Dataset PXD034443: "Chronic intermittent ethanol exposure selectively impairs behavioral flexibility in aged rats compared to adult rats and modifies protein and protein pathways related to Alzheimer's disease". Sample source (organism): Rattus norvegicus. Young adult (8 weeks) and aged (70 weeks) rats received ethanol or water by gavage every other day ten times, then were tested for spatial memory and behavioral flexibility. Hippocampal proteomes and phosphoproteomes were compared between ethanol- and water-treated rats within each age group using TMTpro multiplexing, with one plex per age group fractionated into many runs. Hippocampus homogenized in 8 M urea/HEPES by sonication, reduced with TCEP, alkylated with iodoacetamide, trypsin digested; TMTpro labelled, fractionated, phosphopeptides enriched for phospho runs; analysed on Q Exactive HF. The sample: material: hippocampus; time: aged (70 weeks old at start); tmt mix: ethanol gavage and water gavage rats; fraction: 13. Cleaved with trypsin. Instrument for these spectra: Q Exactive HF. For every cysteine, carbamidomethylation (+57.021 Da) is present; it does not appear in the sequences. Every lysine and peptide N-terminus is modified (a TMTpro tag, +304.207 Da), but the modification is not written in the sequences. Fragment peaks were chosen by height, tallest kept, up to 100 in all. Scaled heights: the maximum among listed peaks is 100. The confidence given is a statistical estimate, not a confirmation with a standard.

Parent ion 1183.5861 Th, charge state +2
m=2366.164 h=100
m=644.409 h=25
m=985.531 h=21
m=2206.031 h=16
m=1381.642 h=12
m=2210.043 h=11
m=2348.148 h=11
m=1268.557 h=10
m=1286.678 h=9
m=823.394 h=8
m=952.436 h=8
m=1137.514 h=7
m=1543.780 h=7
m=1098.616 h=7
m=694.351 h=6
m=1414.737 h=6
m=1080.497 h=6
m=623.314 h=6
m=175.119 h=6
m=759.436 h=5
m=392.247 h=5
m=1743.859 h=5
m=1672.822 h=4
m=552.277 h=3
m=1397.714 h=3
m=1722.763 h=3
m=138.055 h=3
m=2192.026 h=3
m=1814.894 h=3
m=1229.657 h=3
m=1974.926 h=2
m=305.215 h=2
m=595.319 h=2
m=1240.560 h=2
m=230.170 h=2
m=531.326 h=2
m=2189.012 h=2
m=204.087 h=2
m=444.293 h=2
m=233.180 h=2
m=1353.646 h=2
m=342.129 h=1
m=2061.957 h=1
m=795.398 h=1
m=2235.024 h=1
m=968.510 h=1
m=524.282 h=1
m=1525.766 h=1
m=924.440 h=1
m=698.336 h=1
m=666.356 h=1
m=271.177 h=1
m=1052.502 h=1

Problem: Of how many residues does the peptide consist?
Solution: It contains 19 residues.

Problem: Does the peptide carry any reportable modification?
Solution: None to report.

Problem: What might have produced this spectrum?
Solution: SCAAEEQGMLPEDLSGVIR
Probability: 99%

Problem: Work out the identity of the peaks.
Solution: {"175.119": "y1", "444.293": "y4", "531.326": "y5", "644.409": "y6", "759.436": "y7", "985.531": "y9", "1098.616": "y10", "1229.657": "y11", "1286.678": "y12", "1414.737": "y13", "1543.780": "y14", "1672.822": "y15", "1743.859": "y16", "1814.894": "y17", "1974.926": "y18", "392.247": "b1", "552.277": "b2", "623.314": "b3", "694.351": "b4", "823.394": "b5", "952.436": "b6", "1080.497": "b7", "1137.514": "b8", "1268.557": "b9", "1381.642": "b10", "1722.763": "b13", "271.177": "y2-NH3", "968.510": "y9-NH3", "1397.714": "y13-NH3", "1525.766": "y14-H2O", "2061.957": "b17-NH3", "524.282": "a2", "595.319": "a3", "666.356": "a4", "795.398": "a5", "924.440": "a6", "1052.502": "a7", "1240.560": "a9", "1353.646": "a10", "2366.164": "parent", "342.129": "int. PED", "305.215": "intact tag"}

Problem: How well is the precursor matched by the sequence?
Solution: The deviation from the calculated m/z of 1183.5862 is -0.1 ppm.

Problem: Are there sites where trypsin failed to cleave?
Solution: It has none.

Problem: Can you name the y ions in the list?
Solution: y1, y4, y5, y6, y7, y9, y10, y11, y12, y13, y14, y15, y16, y17 and y18.

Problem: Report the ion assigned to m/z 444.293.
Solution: The m/z 444.293 peak is y4, meaning the last 4 residues (GVIR), charge 1+.